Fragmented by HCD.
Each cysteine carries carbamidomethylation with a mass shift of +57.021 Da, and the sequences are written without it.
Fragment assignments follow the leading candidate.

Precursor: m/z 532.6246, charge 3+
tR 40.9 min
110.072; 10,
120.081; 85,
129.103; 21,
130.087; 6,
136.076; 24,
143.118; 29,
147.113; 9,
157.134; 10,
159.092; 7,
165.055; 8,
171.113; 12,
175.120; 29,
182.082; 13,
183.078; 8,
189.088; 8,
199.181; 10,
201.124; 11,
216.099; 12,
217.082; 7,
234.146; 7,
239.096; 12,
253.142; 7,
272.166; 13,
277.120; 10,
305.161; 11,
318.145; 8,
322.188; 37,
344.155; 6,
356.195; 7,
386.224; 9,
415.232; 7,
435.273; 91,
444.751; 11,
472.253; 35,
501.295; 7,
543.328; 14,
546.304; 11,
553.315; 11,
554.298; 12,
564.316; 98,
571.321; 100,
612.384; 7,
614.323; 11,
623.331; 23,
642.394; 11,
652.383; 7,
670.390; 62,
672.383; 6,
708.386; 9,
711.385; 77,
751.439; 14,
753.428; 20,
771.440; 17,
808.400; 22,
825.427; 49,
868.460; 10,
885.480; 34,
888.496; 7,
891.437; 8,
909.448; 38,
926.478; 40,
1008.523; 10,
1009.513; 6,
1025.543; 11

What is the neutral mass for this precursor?
Using (m/z − 1.00728) × 3, the mass is 1594.852 Da.

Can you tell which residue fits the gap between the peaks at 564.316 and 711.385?
That is a gap of 147.069, so it matches phenylalanine (F) (residue mass 147.068).

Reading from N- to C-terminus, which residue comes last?
Arginine (R)

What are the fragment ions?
{"immonium F": 120.081, "y1": 175.120, "internal VT": 201.124, "internal TN": 216.099, "internal FE": 277.120, "y2-17": 305.161, "y2": 322.188, "internal GTQG": 344.155, "y5^2": 356.195, "b8^2": 386.224, "b4": 415.232, "y3": 435.273, "b5": 472.253, "a6": 543.328, "y4-18": 546.304, "b6-18": 553.315, "b6-17": 554.298, "y4": 564.316, "b6": 571.321, "a7": 642.394, "b7-18": 652.383, "b7": 670.390, "y5": 711.385, "b8-18": 753.428, "b8": 771.440, "y6-17": 808.400, "y6": 825.427, "b9-17": 868.460, "b9": 885.480, "y7-17": 909.448, "y7": 926.478, "y8-17": 1008.523, "y8": 1025.543}

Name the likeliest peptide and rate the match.
KGTQGVVTNFEIFR, 0.99

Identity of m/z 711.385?
m/z 711.385 is due to y5, that is, the last 5 residues (FEIFR), charge 1+.

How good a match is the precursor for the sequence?
Error in ppm: +3.3 (calculated m/z 532.6229).

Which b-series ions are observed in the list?
b4, b5, b6, b7, b8 and b9.